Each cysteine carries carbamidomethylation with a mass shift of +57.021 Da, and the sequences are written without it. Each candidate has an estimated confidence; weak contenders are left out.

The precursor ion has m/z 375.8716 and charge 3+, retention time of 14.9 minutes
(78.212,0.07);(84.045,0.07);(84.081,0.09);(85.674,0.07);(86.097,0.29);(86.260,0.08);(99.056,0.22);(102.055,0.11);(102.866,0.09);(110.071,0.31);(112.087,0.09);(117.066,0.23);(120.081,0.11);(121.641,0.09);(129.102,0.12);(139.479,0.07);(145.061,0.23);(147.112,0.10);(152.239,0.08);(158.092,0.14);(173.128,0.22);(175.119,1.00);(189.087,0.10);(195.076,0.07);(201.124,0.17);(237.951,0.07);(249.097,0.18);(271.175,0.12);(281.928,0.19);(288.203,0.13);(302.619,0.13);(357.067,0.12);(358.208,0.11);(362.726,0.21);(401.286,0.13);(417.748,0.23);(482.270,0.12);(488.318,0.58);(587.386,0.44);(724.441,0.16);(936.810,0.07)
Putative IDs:
1. GSEQHVSIIR - 0.99
Theoretical neutral mass: 1124.5938 Da
Matched intensity: 69%
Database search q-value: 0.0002
From protein: 14-3-3 domain-containing protein (ASPBRDRAFT_197436, A0A1L9UGE7)
Location: 103-112
Neutral mass: 1124.593 Da
Residues whose order the peaks leave open: G1-S2, E3-Q4
Fragment assignments: 175.119: y1+, 288.203: y2+, 401.286: y3+, 488.318: y4+, 587.386: y5+, 724.441: y6+, 362.726: y6++, 145.061: b2+, 158.092: y1-NH3+, 271.175: y2-NH3+, 417.748: y7-H2O++, 482.270: y8-H2O++, 117.066: a2+, 173.128: int(SI-CO), 201.124: int(SI), 84.045: imm(E-H2O), 86.097: imm(L/I), 102.055: imm(E), 110.071: imm(H), 112.087: imm(R-NH3)

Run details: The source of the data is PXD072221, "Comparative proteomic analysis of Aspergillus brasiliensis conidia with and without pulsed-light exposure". Biological source: Aspergillus brasiliensis CBS 101740. Shotgun proteomics compared Aspergillus brasiliensis conidia exposed to a high-fluence pulsed-light treatment (xenon lamp) with untreated conidia, to assess molecular alterations such as oxidative damage. Four biological replicates per condition, label-free. Proteins briefly migrated in SDS-PAGE, excised as a single band, cysteines alkylated, trypsin digested; label-free LC-MS/MS on a Q Exactive HF. Recorded for this sample: strain: CBS 101740; material: conidia; treatment: pulsed light; dose: 1.24 J/cm2. The sample was digested using trypsin. Mass spectrometer used: Q Exactive HF.